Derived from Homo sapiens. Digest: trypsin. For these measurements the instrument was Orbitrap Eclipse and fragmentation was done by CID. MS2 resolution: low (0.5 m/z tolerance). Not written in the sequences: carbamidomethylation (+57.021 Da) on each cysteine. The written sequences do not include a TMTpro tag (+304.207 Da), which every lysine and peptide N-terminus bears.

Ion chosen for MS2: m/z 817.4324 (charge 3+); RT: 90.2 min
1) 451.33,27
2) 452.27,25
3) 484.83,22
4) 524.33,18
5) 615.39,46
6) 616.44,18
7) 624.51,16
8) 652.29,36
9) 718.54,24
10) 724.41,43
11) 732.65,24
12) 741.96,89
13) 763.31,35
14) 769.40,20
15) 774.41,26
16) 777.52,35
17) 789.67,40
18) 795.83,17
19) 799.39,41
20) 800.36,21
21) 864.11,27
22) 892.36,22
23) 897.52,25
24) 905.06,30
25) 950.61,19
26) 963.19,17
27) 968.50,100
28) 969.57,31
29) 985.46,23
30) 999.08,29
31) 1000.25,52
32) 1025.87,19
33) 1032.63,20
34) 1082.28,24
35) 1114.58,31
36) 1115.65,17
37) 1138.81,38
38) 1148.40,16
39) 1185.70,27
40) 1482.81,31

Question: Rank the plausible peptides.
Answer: FYPGQAPSLAENFAEHVLR - secure

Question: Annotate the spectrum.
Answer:
* 524.33 = y4
* 615.39 = b2
* 616.44 = b2+i
* 624.51 = b9-H2O²⁺
* 724.41 = y6
* 741.96 = y13²⁺
* 769.40 = b4
* 777.52 = y14²⁺
* 864.11 = b13²⁺
* 897.52 = b5
* 950.61 = b6-H2O
* 968.50 = b6
* 969.57 = b6+i
* 985.46 = y8
* 1000.25 = y18²⁺
* 1032.63 = b16²⁺
* 1082.28 = b17²⁺
* 1114.58 = y9
* 1115.65 = y9+i
* 1138.81 = b18²⁺
* 1185.70 = y10
* 1482.81 = y13

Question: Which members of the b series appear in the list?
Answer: b2, b4, b5, b6, b13, b16, b17 and b18.